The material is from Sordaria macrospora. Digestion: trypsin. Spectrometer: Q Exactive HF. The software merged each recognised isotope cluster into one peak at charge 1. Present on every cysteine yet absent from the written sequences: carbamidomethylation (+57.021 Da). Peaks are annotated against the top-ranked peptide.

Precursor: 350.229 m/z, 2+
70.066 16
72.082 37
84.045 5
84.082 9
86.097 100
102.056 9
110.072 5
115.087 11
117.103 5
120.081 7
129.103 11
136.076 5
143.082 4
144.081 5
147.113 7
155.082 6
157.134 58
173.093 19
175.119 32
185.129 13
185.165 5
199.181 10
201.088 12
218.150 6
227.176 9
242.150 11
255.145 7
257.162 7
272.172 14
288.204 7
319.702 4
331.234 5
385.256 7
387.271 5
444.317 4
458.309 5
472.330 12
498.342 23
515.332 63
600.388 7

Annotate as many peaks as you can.
y1 +R (175.12); y3 +IV (387.27); y4 +A (458.31); y5 +G (515.33); b2 +AL (185.13); b3 +G (242.15); y2-NH3 (257.16); a2 (157.13); imm. V (72.08); imm. L/I (86.10)

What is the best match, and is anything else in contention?
1) ALGAIVR [highly likely]

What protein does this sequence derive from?
Aspartate--tRNA ligase, cytoplasmic (SMACR_00193, A0A8S9A0Y6), residues 459 to 465 (not unique: other genes encoding it, 1).

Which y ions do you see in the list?
y1, y3, y4 and y5.

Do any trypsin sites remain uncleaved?
None.